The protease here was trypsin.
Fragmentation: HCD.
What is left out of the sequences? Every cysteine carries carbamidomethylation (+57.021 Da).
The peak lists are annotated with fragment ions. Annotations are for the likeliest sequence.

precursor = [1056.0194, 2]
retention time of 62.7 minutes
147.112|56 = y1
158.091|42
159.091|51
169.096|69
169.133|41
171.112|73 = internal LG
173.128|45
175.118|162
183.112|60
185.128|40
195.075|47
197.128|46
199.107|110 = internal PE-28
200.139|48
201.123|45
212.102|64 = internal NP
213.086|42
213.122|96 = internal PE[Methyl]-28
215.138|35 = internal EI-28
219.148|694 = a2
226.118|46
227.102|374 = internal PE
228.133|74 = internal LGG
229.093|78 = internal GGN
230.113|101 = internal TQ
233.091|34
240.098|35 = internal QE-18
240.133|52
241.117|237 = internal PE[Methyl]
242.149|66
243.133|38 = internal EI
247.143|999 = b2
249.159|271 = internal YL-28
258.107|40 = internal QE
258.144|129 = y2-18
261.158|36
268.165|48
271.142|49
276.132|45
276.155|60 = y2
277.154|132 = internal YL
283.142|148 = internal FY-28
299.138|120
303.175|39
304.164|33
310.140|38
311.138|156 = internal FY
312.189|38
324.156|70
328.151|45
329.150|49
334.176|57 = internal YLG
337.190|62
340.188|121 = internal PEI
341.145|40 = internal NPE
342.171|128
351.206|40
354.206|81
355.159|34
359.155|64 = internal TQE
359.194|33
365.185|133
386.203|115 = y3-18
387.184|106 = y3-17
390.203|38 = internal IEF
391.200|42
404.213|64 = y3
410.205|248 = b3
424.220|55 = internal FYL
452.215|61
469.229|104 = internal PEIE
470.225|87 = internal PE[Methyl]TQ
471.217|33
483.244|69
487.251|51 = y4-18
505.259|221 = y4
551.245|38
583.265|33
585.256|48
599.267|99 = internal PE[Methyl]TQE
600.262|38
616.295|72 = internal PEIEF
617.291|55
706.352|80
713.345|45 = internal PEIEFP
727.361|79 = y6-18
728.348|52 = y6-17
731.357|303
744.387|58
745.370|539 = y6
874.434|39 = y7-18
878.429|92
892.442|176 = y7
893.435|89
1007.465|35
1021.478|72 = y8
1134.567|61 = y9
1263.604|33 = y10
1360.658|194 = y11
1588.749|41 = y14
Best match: VFYLGGNPEIEFPE[Methyl]TQEK
ID confidence: very likely, 85%
Modified residues: methylation on E14 | Molecular formula: C98H143N21O31 | Calculated monoisotopic mass: 2110.0259 Da | Explained intensity: 69% | Bonds covered: 13 of 17 | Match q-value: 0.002